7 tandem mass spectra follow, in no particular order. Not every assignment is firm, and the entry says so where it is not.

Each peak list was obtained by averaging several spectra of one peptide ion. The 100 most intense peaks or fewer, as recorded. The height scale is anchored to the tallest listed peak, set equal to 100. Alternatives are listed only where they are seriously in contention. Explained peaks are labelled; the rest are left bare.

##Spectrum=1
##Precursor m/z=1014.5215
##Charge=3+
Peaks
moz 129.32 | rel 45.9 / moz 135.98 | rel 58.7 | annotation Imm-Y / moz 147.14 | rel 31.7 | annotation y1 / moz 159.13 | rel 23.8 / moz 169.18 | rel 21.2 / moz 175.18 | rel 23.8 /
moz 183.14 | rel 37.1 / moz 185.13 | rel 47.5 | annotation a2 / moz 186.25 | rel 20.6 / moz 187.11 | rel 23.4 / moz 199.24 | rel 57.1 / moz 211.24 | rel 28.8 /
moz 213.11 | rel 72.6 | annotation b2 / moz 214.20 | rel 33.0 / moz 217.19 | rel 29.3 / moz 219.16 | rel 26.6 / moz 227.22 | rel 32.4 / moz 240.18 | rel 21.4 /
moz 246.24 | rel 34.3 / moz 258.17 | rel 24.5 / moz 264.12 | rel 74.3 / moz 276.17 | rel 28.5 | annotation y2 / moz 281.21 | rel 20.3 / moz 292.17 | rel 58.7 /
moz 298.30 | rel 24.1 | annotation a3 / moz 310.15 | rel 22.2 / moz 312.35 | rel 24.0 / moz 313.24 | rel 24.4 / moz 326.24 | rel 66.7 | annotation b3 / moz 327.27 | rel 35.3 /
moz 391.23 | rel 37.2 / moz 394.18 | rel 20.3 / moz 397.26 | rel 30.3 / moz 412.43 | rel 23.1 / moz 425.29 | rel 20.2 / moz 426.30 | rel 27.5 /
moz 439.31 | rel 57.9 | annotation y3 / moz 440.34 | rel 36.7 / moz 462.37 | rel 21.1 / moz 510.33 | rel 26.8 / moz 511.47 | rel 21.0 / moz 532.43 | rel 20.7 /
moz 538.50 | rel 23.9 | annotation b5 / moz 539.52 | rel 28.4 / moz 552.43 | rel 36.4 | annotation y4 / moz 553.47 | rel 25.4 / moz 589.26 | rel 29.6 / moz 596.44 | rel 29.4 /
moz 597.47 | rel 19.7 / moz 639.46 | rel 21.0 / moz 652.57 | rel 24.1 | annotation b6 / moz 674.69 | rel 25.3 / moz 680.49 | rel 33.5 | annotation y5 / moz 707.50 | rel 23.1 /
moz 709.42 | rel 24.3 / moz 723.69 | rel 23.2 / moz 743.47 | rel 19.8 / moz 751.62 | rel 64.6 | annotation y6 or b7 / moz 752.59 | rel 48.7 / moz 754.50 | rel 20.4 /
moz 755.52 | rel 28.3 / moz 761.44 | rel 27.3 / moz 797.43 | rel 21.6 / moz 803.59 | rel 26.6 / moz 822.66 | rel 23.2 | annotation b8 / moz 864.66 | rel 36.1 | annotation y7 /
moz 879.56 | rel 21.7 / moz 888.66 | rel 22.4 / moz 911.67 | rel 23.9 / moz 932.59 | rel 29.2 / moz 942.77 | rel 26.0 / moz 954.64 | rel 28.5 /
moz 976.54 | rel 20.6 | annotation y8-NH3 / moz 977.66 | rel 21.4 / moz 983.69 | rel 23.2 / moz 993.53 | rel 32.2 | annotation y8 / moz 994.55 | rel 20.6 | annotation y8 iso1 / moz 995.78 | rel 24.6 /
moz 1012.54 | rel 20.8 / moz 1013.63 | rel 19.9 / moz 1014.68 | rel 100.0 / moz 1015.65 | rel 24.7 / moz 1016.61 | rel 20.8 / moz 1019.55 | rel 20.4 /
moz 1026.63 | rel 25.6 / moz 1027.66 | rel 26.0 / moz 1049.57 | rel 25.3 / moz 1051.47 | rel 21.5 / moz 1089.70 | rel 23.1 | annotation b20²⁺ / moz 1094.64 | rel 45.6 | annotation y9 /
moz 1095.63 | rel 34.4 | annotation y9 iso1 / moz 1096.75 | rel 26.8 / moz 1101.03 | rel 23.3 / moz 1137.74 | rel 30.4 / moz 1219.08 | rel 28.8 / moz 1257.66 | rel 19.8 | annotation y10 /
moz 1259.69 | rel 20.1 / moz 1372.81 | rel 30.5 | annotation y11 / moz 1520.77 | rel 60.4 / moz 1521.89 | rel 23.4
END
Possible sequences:
1) VLLIVNVASQC[+57.0215]GLTNSN[+0.9840]YTELAQLYEK: weak
2) VLLIVNVASQC[+57.0215]GLTN[+0.9840]SNYTELAQLYEK: very weak
3) VLLIVN[+0.9840]VASQC[+57.0215]GLTNSNYTELAQLYEK: very weak
4) VLLIVNVASQ[+0.9840]C[+57.0215]GLTNSNYTELAQLYEK: very weak
Localization is not certain.

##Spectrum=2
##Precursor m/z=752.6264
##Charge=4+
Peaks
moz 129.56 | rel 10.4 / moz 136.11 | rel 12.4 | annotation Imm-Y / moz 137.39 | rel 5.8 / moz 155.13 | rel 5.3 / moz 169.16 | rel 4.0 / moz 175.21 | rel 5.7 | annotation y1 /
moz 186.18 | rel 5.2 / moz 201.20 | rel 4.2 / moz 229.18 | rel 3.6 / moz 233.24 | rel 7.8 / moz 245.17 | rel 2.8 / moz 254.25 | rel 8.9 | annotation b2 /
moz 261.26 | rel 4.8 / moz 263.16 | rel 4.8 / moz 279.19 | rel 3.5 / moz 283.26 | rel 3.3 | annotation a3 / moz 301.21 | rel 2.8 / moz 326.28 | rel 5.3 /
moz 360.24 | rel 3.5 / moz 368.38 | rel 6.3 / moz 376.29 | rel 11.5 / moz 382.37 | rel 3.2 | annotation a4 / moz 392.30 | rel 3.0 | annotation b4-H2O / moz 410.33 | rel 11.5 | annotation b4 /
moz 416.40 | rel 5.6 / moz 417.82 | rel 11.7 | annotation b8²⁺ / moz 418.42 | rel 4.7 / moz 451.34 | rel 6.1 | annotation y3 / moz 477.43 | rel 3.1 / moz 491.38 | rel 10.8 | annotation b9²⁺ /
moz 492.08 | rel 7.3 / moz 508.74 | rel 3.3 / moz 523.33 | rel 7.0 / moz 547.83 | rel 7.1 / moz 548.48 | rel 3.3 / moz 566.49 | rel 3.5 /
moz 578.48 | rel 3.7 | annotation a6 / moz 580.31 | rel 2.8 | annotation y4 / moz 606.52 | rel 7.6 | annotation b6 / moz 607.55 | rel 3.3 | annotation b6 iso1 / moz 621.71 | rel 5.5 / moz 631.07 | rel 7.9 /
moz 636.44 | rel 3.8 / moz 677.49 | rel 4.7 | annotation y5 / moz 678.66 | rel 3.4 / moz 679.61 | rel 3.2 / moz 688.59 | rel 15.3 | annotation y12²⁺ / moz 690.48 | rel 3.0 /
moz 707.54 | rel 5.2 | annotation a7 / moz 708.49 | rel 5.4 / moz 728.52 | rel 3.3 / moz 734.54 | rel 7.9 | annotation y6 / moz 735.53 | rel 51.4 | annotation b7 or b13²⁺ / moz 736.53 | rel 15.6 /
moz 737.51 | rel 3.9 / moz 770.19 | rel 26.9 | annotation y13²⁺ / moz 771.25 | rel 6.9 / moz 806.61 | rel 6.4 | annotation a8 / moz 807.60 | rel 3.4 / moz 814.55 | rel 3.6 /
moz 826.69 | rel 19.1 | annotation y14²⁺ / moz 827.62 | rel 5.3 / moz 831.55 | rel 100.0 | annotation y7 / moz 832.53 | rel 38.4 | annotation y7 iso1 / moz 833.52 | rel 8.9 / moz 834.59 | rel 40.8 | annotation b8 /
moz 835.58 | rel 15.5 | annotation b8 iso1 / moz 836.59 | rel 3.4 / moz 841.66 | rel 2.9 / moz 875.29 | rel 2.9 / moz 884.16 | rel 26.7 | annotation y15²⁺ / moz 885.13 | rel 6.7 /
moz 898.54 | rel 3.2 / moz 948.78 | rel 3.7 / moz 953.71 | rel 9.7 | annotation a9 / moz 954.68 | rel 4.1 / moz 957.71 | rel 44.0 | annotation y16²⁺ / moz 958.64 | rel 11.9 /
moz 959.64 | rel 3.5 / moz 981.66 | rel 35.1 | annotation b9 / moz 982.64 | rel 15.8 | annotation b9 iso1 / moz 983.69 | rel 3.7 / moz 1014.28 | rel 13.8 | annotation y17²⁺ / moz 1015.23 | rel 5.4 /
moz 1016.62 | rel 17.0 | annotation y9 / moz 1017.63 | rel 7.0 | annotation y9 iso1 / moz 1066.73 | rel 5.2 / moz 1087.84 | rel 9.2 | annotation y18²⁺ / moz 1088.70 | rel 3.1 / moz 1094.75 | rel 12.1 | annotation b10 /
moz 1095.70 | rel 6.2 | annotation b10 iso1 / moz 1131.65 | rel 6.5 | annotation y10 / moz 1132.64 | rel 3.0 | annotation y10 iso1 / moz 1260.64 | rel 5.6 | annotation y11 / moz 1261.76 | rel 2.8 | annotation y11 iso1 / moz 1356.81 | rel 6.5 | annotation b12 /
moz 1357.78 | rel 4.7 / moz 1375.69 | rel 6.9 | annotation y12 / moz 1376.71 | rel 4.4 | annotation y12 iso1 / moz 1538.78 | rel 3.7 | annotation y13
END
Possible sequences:
1) RPGVPVEVFLFDLYDEDGKPGPEFER: very strong
Residues the ladder does not order: R1-P2, G3-V4, P5-V6, E7-V8, G18-K19, F24-E25

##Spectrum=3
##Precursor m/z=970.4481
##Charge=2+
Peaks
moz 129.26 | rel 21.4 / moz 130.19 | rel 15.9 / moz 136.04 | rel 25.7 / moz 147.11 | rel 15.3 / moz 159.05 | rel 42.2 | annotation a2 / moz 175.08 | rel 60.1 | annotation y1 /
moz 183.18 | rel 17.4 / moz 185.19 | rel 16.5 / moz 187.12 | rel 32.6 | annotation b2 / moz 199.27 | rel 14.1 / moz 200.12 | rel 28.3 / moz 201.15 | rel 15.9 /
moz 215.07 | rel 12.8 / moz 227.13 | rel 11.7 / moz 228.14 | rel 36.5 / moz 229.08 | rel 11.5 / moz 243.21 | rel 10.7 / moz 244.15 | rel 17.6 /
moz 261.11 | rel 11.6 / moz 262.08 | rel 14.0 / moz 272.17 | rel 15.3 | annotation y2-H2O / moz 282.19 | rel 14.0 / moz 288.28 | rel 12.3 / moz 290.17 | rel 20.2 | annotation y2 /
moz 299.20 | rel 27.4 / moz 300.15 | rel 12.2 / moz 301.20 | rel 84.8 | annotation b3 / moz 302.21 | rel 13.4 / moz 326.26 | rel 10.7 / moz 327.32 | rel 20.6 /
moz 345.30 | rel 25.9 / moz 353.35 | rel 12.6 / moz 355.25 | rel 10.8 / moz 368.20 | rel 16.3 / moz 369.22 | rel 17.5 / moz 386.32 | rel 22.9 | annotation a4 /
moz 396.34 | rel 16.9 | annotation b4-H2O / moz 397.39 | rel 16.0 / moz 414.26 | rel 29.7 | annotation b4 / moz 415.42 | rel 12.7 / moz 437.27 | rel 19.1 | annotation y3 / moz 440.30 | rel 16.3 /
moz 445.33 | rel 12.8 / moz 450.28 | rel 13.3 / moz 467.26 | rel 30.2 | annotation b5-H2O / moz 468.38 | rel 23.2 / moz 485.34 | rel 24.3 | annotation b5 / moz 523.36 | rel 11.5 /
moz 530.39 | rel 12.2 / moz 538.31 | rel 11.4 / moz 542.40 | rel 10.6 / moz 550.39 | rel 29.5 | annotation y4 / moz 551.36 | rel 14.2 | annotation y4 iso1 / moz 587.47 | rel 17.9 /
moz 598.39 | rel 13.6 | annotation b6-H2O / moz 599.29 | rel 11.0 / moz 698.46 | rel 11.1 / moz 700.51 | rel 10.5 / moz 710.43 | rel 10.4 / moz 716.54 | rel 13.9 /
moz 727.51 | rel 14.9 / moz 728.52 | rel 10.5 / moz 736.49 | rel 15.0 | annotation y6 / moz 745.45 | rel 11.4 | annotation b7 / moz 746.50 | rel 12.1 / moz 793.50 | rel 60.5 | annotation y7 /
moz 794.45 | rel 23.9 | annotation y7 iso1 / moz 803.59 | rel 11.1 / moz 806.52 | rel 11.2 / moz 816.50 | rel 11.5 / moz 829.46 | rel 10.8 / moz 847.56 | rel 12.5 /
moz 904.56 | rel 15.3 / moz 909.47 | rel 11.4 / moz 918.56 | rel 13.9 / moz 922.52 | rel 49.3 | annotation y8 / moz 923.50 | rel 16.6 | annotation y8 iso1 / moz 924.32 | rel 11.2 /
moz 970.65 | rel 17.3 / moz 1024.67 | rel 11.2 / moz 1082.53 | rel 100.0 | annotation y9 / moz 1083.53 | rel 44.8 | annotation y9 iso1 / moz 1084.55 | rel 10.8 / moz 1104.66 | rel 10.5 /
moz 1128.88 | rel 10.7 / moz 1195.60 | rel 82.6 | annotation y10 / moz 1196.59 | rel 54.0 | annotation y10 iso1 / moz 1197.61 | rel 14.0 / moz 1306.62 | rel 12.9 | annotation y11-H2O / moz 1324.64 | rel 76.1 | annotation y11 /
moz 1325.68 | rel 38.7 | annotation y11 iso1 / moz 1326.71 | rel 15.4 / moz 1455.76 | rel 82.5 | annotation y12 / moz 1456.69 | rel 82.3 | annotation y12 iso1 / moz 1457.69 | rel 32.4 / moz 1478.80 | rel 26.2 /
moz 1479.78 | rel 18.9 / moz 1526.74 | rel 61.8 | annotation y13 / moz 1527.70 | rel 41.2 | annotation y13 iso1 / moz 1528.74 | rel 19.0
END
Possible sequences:
1) SVNLAMELC[+57.0215]EGGELFDR: very strong
Residues the ladder does not order: S1-V2, G12-E13

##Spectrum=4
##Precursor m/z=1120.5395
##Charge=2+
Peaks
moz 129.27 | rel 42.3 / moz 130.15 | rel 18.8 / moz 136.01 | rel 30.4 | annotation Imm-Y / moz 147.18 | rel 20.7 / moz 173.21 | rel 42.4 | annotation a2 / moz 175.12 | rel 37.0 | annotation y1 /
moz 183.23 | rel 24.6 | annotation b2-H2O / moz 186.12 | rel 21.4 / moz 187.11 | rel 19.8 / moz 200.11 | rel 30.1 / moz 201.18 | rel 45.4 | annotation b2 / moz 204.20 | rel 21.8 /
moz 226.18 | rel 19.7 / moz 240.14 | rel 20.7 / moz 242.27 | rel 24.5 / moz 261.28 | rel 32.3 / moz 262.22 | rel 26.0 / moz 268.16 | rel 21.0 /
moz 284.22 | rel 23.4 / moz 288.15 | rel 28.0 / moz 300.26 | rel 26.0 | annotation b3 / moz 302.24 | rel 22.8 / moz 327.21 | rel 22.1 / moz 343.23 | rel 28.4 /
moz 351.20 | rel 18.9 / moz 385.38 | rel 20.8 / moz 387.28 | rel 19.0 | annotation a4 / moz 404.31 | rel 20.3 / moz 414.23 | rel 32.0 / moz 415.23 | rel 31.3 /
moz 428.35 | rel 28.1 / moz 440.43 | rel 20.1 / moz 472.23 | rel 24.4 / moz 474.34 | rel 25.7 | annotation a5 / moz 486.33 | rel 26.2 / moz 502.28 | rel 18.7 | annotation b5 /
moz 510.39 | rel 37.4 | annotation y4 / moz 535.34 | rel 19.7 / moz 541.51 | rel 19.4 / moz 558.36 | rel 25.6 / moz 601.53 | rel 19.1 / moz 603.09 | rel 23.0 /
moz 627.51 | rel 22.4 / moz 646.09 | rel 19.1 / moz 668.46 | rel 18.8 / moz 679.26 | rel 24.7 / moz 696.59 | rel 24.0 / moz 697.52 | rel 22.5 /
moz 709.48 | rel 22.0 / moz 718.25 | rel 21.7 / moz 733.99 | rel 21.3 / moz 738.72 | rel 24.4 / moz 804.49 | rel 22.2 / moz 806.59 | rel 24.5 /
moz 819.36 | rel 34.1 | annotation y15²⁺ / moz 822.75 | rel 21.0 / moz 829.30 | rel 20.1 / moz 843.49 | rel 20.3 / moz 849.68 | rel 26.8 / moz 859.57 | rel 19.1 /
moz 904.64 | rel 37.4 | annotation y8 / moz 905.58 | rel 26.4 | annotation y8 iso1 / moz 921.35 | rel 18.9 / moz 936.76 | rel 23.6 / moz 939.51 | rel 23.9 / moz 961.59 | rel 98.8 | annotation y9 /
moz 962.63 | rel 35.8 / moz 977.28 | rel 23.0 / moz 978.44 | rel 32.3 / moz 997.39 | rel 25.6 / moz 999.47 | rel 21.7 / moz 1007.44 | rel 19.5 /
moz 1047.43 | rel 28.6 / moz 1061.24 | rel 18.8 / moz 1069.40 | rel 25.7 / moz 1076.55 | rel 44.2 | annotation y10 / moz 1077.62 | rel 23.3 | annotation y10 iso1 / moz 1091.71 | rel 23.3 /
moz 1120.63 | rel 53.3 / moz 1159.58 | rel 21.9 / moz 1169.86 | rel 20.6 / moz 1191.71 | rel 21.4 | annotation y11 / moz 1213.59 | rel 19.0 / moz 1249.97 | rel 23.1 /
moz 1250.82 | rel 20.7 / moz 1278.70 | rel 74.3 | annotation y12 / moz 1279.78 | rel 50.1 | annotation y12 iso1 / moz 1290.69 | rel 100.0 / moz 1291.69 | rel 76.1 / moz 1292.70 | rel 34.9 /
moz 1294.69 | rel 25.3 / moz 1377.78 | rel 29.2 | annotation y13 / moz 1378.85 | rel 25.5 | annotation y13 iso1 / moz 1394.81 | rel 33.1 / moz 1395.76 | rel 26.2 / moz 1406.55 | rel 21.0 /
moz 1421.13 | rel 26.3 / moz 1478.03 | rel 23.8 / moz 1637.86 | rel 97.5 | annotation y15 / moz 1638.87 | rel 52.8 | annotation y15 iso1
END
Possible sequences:
1) SIVDSTPYVSDDGPPSLTFSR: very strong
Residues the ladder does not order: S1-I2, D4-S5, P7-Y8, P14-L17, T18-S20

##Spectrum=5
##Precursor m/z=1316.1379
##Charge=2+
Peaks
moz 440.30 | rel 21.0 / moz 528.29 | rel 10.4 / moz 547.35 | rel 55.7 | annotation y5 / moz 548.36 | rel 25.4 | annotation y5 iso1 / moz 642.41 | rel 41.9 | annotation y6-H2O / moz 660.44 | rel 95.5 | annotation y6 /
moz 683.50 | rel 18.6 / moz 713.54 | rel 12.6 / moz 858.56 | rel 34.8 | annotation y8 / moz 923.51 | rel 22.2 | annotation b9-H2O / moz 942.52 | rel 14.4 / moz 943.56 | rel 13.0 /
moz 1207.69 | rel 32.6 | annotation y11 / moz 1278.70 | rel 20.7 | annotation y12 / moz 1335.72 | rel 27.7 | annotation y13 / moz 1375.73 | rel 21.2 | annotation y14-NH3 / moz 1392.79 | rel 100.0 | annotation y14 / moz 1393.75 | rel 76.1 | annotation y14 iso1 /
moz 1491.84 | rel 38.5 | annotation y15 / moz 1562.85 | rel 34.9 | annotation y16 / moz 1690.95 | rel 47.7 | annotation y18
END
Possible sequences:
1) TVWGDPADVGAAVGGASFDVVLDNNGK: strong
Residues the ladder does not order: T1-V9, G10-A11, S17-D19, D23-K27

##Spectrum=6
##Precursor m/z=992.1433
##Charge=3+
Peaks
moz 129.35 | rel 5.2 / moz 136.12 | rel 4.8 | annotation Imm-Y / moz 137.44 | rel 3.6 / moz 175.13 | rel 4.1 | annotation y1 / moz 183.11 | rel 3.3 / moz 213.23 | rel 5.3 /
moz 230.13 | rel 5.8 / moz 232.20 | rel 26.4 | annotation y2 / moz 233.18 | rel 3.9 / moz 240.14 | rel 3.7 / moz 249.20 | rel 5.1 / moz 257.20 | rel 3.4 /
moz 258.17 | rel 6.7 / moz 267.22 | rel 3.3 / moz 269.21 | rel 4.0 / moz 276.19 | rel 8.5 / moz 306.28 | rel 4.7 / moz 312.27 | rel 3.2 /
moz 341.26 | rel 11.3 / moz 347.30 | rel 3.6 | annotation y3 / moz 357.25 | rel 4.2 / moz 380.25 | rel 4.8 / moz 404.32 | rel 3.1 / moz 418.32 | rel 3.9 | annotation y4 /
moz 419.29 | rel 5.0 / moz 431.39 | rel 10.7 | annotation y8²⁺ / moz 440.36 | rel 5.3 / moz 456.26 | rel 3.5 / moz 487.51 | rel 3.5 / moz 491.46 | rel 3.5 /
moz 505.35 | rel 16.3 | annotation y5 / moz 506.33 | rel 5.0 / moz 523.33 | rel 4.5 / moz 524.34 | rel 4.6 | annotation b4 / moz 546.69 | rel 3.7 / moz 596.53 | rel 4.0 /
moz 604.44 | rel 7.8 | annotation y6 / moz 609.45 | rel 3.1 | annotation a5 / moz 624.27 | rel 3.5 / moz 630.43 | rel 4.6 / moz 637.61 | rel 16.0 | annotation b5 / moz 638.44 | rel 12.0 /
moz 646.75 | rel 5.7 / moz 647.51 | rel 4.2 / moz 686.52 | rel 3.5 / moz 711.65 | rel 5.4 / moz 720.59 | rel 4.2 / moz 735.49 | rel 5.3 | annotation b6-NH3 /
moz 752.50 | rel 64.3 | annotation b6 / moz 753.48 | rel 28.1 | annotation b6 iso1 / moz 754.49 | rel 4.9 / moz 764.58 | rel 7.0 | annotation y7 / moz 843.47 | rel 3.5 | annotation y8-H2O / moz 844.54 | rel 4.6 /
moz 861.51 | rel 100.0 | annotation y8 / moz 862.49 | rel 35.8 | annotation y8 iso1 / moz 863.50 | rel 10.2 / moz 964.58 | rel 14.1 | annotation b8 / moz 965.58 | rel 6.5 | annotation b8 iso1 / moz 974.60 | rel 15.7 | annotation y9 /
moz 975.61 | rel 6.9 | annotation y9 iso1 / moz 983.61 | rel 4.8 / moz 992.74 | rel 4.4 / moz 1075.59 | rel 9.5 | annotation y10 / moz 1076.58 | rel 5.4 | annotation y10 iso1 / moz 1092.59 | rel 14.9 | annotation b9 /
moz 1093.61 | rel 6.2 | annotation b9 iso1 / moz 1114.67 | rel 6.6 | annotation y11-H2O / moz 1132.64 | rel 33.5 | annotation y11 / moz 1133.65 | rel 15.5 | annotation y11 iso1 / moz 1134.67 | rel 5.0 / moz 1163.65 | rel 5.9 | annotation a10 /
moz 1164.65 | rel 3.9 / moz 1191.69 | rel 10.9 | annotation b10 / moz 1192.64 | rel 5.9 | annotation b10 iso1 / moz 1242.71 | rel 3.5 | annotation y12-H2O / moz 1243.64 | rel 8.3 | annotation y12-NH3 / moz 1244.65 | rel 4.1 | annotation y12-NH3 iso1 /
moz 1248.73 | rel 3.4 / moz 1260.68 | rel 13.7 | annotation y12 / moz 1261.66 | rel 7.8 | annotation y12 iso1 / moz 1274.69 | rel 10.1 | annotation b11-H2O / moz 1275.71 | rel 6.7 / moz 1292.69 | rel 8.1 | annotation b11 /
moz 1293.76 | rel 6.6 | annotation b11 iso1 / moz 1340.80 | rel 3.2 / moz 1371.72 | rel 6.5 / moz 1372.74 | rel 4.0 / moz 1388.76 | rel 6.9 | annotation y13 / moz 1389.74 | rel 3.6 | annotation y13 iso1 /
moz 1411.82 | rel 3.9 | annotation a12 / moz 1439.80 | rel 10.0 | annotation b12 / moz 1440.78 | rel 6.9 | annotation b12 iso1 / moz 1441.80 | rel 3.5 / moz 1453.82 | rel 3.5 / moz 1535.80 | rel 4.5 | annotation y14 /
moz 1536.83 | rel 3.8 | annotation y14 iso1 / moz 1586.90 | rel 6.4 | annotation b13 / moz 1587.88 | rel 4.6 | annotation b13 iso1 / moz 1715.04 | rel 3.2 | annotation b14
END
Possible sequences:
1) RYFGLDPDQVTFFQQGTLPC[+57.0215]VSADGR: very strong
Residues the ladder does not order: R1-G4, P7-D8

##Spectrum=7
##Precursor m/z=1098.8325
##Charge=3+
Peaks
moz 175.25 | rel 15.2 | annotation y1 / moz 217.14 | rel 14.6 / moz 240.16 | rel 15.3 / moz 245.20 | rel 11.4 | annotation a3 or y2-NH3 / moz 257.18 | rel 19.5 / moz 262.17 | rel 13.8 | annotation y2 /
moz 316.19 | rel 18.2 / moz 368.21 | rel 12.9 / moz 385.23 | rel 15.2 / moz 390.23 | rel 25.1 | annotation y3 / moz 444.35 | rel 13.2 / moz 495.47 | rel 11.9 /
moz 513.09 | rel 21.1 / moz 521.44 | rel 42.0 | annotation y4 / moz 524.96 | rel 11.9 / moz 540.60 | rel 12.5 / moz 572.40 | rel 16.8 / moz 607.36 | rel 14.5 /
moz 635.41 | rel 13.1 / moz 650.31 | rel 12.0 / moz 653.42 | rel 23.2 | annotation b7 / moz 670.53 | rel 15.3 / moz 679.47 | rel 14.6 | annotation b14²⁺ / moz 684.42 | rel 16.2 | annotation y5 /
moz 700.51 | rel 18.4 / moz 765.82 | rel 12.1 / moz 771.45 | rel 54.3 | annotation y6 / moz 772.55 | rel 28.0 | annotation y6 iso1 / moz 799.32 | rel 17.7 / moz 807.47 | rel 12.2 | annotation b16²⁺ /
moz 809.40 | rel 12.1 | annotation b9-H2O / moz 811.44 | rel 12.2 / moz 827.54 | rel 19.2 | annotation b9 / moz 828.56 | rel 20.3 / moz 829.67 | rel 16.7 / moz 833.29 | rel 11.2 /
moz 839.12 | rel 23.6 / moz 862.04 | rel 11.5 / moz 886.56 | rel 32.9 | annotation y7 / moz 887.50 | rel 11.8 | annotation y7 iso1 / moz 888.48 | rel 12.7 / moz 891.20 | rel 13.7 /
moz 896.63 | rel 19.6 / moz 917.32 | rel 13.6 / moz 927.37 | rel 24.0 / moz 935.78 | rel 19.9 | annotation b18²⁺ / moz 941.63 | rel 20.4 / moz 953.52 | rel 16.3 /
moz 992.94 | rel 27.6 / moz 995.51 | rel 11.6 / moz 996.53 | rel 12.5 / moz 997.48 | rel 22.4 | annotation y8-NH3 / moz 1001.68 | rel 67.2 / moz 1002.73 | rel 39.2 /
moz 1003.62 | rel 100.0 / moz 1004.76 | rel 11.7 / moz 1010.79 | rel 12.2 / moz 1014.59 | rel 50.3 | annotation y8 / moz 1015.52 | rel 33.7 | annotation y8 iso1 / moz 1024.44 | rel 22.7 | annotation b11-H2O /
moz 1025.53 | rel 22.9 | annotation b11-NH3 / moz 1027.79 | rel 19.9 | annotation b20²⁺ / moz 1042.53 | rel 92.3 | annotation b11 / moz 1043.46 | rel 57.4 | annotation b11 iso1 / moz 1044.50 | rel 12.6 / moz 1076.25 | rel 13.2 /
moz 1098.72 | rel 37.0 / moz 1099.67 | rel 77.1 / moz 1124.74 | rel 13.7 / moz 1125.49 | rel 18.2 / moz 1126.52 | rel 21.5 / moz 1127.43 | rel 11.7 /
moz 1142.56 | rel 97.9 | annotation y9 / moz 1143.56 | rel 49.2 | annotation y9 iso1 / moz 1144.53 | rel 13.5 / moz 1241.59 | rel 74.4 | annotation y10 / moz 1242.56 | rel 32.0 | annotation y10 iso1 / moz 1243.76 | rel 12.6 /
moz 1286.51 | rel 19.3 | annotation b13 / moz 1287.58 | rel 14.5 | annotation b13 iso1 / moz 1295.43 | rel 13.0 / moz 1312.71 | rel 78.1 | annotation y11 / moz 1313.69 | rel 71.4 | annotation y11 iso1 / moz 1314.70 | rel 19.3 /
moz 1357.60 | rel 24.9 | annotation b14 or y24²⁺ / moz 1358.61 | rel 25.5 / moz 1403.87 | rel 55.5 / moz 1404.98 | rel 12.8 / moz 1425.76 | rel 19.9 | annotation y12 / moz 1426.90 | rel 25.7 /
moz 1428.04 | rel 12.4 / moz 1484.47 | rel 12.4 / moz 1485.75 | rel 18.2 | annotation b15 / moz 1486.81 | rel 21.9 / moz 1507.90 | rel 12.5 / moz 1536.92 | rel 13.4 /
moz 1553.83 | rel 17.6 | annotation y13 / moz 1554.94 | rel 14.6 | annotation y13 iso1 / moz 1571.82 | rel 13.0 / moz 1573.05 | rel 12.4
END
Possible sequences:
1) TNGDHGASSSQPFAQQQQLAVQQDSYMQSR: very strong
Residues the ladder does not order: T1-A7, S10-Q11, P12-F13

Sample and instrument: Species: Zea mays. MS2 fragmentation method: HCD. The fragment scans are low resolution (about ±0.5 m/z).